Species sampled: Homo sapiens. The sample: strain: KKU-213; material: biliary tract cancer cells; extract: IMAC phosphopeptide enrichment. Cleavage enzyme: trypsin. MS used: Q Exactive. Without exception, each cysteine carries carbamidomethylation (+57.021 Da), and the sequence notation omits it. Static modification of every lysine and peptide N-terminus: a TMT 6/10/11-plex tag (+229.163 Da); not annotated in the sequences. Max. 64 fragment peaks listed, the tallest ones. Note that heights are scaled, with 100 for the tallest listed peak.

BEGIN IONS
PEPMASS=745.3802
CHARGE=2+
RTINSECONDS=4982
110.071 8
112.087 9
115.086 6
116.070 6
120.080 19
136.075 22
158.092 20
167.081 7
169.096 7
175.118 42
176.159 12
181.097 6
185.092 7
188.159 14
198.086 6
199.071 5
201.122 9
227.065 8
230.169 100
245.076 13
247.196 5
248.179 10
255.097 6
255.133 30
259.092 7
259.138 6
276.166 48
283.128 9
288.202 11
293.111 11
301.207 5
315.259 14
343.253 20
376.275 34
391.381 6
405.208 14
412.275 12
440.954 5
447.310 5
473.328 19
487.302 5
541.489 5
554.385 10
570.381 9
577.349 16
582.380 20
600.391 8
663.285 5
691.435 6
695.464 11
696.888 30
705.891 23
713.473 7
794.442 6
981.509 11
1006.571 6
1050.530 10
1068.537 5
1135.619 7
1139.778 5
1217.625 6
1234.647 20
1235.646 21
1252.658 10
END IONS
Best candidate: IS[+79.9663]GLIYEETR (prob. 0.55); or ISGLIY[+79.9663]EETR (prob. 0.45)
Positional isomers that this scan does not fully resolve.
Protein match: Histone H4 (H4C1, P62805)
Residues: 47-56
Neutral mass: 1488.746 Da
Assigned peaks, assuming the first: imm(R-NH3) (112.087), imm(Y) (136.075), y1-NH3 (158.092), y1 (175.118), intact tag (230.169), y2-NH3 (259.138), y2 (276.166), a1 (315.259), b1 (343.253), y3 (405.208), b2-H3PO4 (412.275), b4-H3PO4 (582.380), b5-H3PO4 (695.464)